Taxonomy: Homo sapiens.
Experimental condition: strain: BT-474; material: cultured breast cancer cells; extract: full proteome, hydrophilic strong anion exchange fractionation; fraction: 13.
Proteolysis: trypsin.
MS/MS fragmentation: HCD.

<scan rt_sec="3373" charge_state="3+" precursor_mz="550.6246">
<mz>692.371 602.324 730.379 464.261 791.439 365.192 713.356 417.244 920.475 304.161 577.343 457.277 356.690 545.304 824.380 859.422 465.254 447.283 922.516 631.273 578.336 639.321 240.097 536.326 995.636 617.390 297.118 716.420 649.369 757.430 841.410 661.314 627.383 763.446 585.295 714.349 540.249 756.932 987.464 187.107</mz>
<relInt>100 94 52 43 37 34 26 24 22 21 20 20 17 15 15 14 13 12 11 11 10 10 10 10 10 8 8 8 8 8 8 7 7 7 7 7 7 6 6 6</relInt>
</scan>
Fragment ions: 692.371 b6, 602.324 y5, 730.379 y6, 464.261 b4, 791.439 b7, 365.192 b3, 713.356 y6-NH3, 417.244 y3, 920.475 b8, 304.161 y2, 577.343 b5, 356.690 y6-H2O^2+, 545.304 y4, 859.422 y7, 841.410 y7-H2O, 763.446 a7, 585.295 y5-NH3
Matches: {"(carb)-AIHVLDVEQGQLER": "99%"}
Mods: carbamylation on the N-terminus; Molecular formula: C70H116N22O24; Monoisotopic mass: 1648.8533 Da; Error: -0.8 ppm; Matched intensity: 71%; Cleavages seen: 10 of 13; From protein: WD repeat-containing protein 55 (WDR55, Q9H6Y2); Taxon: Homo sapiens; Stretches of unproven order: A1-H3, E13-R14